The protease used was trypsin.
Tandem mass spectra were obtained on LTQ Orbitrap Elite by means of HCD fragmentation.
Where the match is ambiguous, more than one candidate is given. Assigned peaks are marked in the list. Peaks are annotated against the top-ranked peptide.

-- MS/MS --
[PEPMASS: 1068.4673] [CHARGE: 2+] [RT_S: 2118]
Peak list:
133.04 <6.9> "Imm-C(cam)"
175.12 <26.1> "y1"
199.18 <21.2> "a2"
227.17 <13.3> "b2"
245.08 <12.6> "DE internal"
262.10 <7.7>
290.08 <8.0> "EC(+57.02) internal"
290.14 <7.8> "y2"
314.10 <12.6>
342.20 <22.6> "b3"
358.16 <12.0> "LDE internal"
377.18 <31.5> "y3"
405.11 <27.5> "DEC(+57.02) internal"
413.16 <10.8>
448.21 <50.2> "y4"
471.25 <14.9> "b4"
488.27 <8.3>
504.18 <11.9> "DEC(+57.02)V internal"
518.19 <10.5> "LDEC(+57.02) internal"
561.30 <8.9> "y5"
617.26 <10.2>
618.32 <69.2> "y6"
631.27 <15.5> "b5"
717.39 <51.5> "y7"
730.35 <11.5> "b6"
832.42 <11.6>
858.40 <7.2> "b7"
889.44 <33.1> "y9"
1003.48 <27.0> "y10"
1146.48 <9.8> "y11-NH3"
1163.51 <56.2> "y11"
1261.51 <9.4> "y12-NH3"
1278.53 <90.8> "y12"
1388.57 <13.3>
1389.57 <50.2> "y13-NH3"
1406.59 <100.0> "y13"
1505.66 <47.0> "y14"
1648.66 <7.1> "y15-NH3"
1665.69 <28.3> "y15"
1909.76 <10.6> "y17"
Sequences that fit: {"LLDEC(+57.02)VQDC(+57.02)NGDVGLASDR": 0.99}
Calculated mass: 2134.9259 Da; Precursor error: -2.8 ppm; Intensity explained: 92%; Bonds covered: 16 of 18; Stretches of unproven order: G11-D12